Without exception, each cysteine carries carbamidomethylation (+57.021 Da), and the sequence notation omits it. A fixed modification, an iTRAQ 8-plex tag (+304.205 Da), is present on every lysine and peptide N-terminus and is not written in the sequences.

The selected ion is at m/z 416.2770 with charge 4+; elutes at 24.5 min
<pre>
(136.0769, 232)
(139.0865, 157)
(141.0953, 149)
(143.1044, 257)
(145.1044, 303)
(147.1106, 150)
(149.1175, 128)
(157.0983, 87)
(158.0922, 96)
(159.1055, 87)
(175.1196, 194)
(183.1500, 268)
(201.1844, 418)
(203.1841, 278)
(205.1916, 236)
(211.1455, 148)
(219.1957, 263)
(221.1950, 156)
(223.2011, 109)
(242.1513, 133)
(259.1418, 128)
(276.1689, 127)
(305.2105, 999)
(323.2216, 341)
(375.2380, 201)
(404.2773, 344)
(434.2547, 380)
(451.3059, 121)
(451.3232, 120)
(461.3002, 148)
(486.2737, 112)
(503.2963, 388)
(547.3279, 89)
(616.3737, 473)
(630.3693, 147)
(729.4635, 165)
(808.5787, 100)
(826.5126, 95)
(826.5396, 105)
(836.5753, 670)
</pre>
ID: VKPLLQVTR (confidence 99%)
Theoretical neutral mass: 1661.0813 Da
Error: -1.5 ppm
Intensity explained: 45%
Cleavages seen: 8 of 8
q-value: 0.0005
Stretches of unproven order: none
Peak annotations: whole tag 305.21; b(2) 836.58; y(5) 616.37; y(4) 503.30; b(1) 404.28; y(3) 375.24; y(1) 175.12; y(6) 729.46; y(2)-NH3 259.14; y(2) 276.17; y(4)-NH3 486.27; a(2) 808.58; y(1)-NH3 158.09; y(7) 826.51

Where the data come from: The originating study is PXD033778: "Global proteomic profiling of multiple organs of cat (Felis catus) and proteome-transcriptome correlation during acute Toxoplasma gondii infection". The sample under study is from Felis catus. Experimental condition: time: 7 days post-infection. The digestion used trypsin. Which instrument? TripleTOF 5600.